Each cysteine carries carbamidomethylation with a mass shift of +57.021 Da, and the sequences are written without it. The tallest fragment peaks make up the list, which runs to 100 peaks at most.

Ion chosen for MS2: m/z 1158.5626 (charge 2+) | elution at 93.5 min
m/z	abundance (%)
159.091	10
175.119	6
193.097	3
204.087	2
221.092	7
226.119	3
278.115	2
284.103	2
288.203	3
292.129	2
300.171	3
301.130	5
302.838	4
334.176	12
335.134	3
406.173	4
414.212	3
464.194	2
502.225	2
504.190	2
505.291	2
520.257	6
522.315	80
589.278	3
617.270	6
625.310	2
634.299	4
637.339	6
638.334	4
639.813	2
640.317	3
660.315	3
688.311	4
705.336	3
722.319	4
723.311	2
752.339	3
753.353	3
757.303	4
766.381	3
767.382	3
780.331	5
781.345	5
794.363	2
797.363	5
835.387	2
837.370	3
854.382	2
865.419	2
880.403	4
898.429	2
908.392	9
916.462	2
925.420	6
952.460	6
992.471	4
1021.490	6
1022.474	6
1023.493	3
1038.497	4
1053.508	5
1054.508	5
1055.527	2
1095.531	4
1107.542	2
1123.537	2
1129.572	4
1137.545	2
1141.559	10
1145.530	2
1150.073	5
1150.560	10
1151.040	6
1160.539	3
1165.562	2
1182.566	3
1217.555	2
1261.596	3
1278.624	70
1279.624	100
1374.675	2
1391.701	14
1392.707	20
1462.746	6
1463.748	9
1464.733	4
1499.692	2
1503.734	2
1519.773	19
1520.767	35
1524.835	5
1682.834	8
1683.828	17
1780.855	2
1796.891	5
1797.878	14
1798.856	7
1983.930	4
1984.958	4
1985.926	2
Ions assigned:
m/z 175.12: y1 +R
m/z 288.20: y2 +L
m/z 522.32: y4 +PH
m/z 637.34: y5 +D
m/z 766.38: y6 +E
m/z 952.46: y7 +W
m/z 1053.51: y8 +T
m/z 1278.62: y10 +PQ
m/z 639.81: y10^2
m/z 1391.70: y11 +L
m/z 1462.75: y12 +A
m/z 1519.77: y13 +G
m/z 1682.83: y14 +Y
m/z 1796.89: y15 +N
m/z 221.09: b2 +GY
m/z 334.18: b3 +I
m/z 520.26: b4 +W
m/z 634.30: b5 +N
m/z 797.36: b6 +Y
m/z 854.38: b7 +G
m/z 925.42: b8 +A
m/z 1038.50: b9 +L
m/z 505.29: y4-NH3
m/z 1261.60: y10-NH3
m/z 1374.68: y11-NH3
m/z 617.27: b5-NH3
m/z 780.33: b6-NH3
m/z 908.39: b8-NH3
m/z 1021.49: b9-NH3
m/z 193.10: a2
m/z 226.12: int. PQ
m/z 278.12: int. NY
m/z 292.13: int. YGA
m/z 300.17: int. IW
m/z 301.13: int. WN
m/z 335.13: int. NYG
m/z 406.17: int. NYGA
m/z 414.21: int. IWN
m/z 464.19: int. WNY
m/z 159.09: immonium W
m/z 640.32: y10^2 M+1
m/z 1054.51: y8 M+1
m/z 1279.62: y10 M+1
m/z 1392.71: y11 M+1
m/z 1463.75: y12 M+1
m/z 1520.77: y13 M+1
Putative IDs:
  GYIWNYGALPQTWEDPHLR, 0.99
Chemical formula: C109H150N28O29; Matched intensity: 72%; Organism: Mus musculus; Order not fixed by the main ion series: G1-Y2, P10-Q11, P16-H17

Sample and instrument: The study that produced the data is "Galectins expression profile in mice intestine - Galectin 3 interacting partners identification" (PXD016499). Biological source: Mus musculus. Sample details: strain: C57BL/6; material: jejunum enterocytes. Proteins were proteolysed with trypsin. These are HCD spectra.